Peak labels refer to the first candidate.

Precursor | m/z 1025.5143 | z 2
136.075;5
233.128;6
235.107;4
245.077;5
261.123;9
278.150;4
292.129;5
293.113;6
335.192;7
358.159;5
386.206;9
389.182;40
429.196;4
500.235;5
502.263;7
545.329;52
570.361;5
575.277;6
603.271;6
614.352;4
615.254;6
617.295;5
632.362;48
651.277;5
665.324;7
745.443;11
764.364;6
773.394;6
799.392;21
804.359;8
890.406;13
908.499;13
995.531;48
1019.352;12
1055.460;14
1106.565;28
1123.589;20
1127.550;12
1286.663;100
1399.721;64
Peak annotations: 335.192 [y3] | 545.329 [y5] | 632.362 [y6] | 745.443 [y7] | 908.499 [y8] | 995.531 [y9] | 1123.589 [y10] | 1286.663 [y11] | 651.277 [b5] | 764.364 [b6] | 614.352 [y6-H2O] | 1106.565 [y10-NH3] | 235.107 [a2] | 233.128 [PY-CO internal] | 261.123 [PY internal] | 292.129 [YQ internal] | 389.182 [PYQ internal] | 502.263 [PYQI internal] | 665.324 [PYQIY internal] | 136.075 [immonium Y]
ID: DFPYQIYQSYISPLSTK
Estimated confidence: confident, 99%
Modifications: none | Formula: C97H140N20O29 | Monoisotopic mass: 2049.0095 Da | Backbone bonds with an ion: 9 of 16 | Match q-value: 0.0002 | From protein: PCI domain-containing protein (PPAR00522_LOCUS22308, A0A7S0YXQ5) | Residues: 55-71 | Residues whose order the peaks leave open: D1-Q5, P13-L14, S15-K17

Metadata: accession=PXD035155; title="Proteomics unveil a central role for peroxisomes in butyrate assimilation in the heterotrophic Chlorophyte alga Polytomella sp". In terms of species, the sample is from Polytomella sp. SAG 198.80. Total cell proteins stacked in 12% SDS-PAGE, in-gel trypsin digestion; nanoLC-MS/MS on Ultimate 3000 RSLCnano with C18 column (80 min gradient) and Q Exactive HF; label-free MS1 quantification. Digestion enzyme: trypsin. Analysis was carried out on Q Exactive HF.